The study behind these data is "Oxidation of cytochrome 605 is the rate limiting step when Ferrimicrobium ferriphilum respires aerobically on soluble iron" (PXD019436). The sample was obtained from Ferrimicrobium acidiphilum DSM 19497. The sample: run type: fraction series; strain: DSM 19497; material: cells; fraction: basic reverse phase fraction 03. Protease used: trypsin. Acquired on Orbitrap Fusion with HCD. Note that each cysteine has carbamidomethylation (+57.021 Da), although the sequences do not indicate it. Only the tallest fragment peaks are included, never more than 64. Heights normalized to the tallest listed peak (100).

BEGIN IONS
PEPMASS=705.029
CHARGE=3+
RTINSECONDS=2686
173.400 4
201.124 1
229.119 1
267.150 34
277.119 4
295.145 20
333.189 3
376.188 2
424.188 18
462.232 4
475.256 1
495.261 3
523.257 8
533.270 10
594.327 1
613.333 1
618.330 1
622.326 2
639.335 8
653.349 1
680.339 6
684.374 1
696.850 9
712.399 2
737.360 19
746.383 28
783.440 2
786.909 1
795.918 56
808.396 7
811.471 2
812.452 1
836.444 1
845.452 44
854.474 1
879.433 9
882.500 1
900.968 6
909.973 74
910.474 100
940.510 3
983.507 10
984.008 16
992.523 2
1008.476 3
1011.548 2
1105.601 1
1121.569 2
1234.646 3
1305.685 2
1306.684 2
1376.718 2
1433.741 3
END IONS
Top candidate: FFEVVVDRLEAAGFAETGR (99%)
Modifications: none | Calculated mass: 2112.0640 Da | Intensity explained: 96% | Bond coverage: 16 of 18 | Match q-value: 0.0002 | Protein: Glucose-6-phosphate 1-dehydrogenase (zwf1, A0A0D8FXE6) | Position in protein: 113-131 | Species: Ferrimicrobium acidiphilum | Precursor neutral mass: 2112.065 Da | Residues whose order the peaks leave open: T17-R19
Assignments:
333.189 → y3
462.232 → y4
533.270 → y5
680.339 → y6
737.360 → y7
808.396 → y8
879.433 → y9
1008.476 → y10
1121.569 → y11
639.335 → y12++
696.850 → y13++
746.383 → y14++
795.918 → y15++
845.452 → y16++
909.973 → y17++
983.507 → y18++
295.145 → b2
424.188 → b3
523.257 → b4
622.326 → b5
992.523 → b8
1105.601 → b9
1234.646 → b10
1305.685 → b11
653.349 → b11++
1376.718 → b12
1433.741 → b13
786.909 → y15-H2O++
836.444 → y16-H2O++
900.968 → y17-H2O++
267.150 → a2
495.261 → a4
594.327 → a5
201.124 → int. EV-CO
229.119 → int. EV
277.119 → int. FE
376.188 → int. FEV
475.256 → int. FEVV
910.474 → y17++ 13C
984.008 → y18++ 13C
1306.684 → b11 13C